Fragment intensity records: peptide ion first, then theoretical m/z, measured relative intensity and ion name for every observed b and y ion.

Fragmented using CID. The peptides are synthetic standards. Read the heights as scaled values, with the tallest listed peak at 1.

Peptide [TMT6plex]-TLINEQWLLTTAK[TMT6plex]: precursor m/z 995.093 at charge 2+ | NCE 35
331.218  0.190 = b1
376.276  0.320 = y1
444.302  0.390 = b2
447.313  0.260 = y2
548.361  0.410 = y3
557.386  0.600 = b3
649.408  0.810 = y4
671.429  0.370 = b4
716.904  0.010 = y10(2+)
762.492  0.880 = y5
773.446  0.020 = y11(2+)
800.472  0.560 = b5
875.576  0.760 = y6
928.530  1.000 = b6
1061.656  0.740 = y7
1114.609  0.800 = b7
1189.714  0.570 = y8
1227.693  0.960 = b8
1318.757  0.350 = y9
1340.778  0.770 = b9
1432.800  0.790 = y10
1441.825  0.280 = b10
1542.873  0.030 = b11
1545.884  0.310 = y11
1613.910  0.060 = b12
1658.968  0.190 = y12

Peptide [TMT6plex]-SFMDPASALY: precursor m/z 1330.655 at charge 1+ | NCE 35
464.271  0.040 = b2
595.311  0.060 = b3
621.324  0.020 = y6
710.338  1.000 = b4
807.391  0.020 = b5
878.428  0.080 = b6
965.460  0.090 = b7
1036.497  0.240 = b8
1149.581  0.450 = b9

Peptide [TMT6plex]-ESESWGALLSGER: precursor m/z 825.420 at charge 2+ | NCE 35
304.162  0.010 = y2
359.213  0.410 = b1
361.183  0.060 = y3
446.245  0.250 = b2
448.215  0.180 = y4
561.299  0.240 = y5
575.287  0.790 = b3
602.801  0.020 = y11(2+)
662.319  0.490 = b4
674.383  0.220 = y6
745.420  0.150 = y7
802.442  0.760 = y8
848.399  0.230 = b5
905.420  0.300 = b6
976.457  0.740 = b7
988.521  0.400 = y9
1075.553  1.000 = y10
1089.541  0.750 = b8
1202.625  0.500 = b9
1204.596  0.260 = y11
1289.657  0.190 = b10
1291.628  0.830 = y12
1346.679  0.050 = b11
1475.722  0.450 = b12

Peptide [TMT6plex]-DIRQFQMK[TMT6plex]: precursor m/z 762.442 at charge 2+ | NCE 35
345.197  0.020 = b1
376.276  0.020 = y1
507.316  0.010 = y2
590.347  1.000 = y7(2+)
782.443  0.010 = y4
910.502  0.020 = y5
1148.608  0.020 = b7
1179.687  0.020 = y7

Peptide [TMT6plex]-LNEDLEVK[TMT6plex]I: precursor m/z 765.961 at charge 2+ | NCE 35
343.254  0.130 = b1
359.239  0.010 = y4(2+)
457.297  0.110 = b2
489.360  0.230 = y2
586.340  0.190 = b3
588.428  0.340 = y3
700.414  0.950 = b8(2+)
701.367  1.000 = b4
717.471  0.180 = y4
814.451  0.130 = b5
830.555  0.700 = y5
943.493  0.400 = b6
945.582  0.230 = y6
1042.562  0.220 = b7
1074.624  0.080 = y7
1188.667  0.260 = y8

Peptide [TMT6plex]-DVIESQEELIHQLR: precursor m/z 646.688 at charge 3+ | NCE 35
288.203  0.080 = y2
519.291  0.010 = y8(2+)
553.320  1.000 = y4
557.350  0.410 = b3
666.405  0.530 = y5
686.392  0.630 = b4
691.357  0.010 = y11(2+)
761.901  0.180 = b11(2+)
773.424  0.180 = b5
779.489  0.300 = y6
825.930  0.150 = b12(2+)
901.483  0.220 = b6
908.531  0.220 = y7
1030.525  0.110 = b7
1037.574  0.130 = y8
1159.568  0.180 = b8
1252.664  0.010 = y10
1272.652  0.100 = b9
1385.736  0.080 = b10

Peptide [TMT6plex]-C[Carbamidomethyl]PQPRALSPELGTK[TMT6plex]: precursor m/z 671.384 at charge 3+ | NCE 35
376.276  0.109 = y1
390.201  0.185 = b1
434.737  0.076 = b5(2+)
437.266  0.043 = y6(2+)
470.255  0.043 = b6(2+)
477.323  0.065 = y2
480.782  0.011 = y7(2+)
487.254  0.011 = b2
526.797  0.022 = b7(2+)
534.345  0.228 = y3
570.313  0.109 = b8(2+)
572.842  0.022 = y9(2+)
615.312  0.163 = b3
618.840  0.054 = b9(2+)
647.429  0.261 = y4
650.893  0.370 = y10(2+)
683.361  0.293 = b10(2+)
699.419  0.054 = y11(2+)
712.365  0.022 = b4
739.903  0.120 = b11(2+)
763.449  0.022 = y12(2+)
768.414  0.065 = b12(2+)
776.472  0.033 = y5
811.975  1.000 = y13(2+)
818.938  0.065 = b13(2+)
873.524  0.217 = y6
960.556  0.065 = y7
1073.640  0.033 = y8
1139.619  0.033 = b8
1144.677  0.033 = y9
1478.799  0.011 = b11

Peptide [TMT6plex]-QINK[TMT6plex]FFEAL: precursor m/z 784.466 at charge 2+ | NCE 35
358.229  0.080 = b1
471.313  0.110 = b2
545.345  0.140 = b5(2+)
585.356  0.030 = b3
605.855  0.020 = y8(2+)
618.879  0.230 = b6(2+)
683.400  1.000 = b7(2+)
718.919  0.530 = b8(2+)
942.614  0.030 = b4
983.576  0.030 = y6
1089.682  0.020 = b5
1097.619  0.100 = y7
1210.703  0.130 = y8